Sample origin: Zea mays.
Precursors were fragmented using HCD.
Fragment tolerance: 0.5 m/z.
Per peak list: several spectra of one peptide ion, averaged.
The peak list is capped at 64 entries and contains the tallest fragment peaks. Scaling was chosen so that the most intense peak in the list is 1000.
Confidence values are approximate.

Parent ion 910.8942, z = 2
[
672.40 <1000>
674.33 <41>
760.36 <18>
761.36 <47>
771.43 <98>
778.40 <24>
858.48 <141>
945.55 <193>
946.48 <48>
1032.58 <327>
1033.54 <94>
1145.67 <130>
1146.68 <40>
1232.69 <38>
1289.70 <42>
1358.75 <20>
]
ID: SNYS[+79.9663]GSLSSSVPGAGGSAR
P(correct): 55%
Other contenders: S[+79.9663]NYSGSLSSSVPGAGGSAR (35%); SNYSGS[+79.9663]LSSSVPGAGGSAR (10%)
Positional isomers that this scan does not fully resolve.
Annotation under the best match: 672.40 = y8 | 761.36 = a7 | 771.43 = y9 | 778.40 = b8-H3PO4 | 858.48 = y10 | 945.55 = y11 | 1032.58 = y12 | 1033.54 = y12 13C | 1145.67 = y13 | 1146.68 = y13 13C | 1232.69 = y14 | 1289.70 = y15 | 1358.75 = y16-H3PO4